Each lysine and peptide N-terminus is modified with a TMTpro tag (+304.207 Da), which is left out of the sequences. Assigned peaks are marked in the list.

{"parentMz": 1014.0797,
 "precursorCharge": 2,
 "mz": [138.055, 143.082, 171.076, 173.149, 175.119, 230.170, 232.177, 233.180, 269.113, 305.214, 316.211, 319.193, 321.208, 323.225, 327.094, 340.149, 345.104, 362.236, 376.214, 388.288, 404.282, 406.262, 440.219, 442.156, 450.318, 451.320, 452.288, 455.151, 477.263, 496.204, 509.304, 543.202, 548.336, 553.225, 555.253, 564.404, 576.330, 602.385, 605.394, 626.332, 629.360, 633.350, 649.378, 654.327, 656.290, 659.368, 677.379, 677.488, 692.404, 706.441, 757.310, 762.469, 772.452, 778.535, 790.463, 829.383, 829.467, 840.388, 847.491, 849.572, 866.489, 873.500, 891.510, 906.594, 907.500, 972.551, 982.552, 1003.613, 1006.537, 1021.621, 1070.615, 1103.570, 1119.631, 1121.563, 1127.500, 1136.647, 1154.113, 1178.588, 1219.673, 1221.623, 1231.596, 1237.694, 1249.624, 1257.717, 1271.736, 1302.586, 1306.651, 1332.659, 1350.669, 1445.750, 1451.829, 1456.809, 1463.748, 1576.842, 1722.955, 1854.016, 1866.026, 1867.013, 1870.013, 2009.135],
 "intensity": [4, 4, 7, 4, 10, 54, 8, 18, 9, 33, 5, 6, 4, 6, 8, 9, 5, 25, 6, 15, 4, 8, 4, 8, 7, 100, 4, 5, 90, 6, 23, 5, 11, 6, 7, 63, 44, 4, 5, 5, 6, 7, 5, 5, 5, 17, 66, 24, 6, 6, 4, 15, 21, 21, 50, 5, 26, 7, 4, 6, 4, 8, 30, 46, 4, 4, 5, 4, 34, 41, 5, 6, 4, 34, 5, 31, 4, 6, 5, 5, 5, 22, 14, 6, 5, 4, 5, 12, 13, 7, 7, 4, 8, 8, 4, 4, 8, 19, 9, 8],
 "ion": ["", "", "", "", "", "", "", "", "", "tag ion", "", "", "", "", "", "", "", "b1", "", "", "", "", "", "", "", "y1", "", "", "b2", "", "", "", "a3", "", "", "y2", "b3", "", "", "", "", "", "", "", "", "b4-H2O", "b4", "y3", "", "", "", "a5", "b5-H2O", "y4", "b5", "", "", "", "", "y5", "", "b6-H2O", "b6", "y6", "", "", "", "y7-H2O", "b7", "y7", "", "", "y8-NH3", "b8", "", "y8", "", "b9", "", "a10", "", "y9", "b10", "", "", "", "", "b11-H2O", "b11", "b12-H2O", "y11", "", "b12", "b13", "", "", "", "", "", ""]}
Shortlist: {"GDVTITN[+0.9840]DGATILK": "99%"}
Modifications: deamidation on N7; Formula: C76[13C]14H153N17[15N]4O30; Calculated monoisotopic mass: 2026.1443 Da; Matched intensity: 65%; Cleavages seen: 13 of 13; Measured neutral mass: 2026.145 Da; Stretches of unproven order: none

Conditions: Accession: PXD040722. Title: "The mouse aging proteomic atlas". Sample species: Mus musculus. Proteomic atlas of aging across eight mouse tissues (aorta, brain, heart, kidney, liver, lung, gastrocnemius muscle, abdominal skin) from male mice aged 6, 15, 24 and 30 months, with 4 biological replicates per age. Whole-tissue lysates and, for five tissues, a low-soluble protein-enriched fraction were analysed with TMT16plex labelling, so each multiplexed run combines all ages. Sample details: strain: C57BL/6J; genotype: wild type; mixed in run: ages 6, 15, 24 and 30 months. Peptides were generated by digestion with trypsin. Instrument used: Orbitrap Fusion Lumos.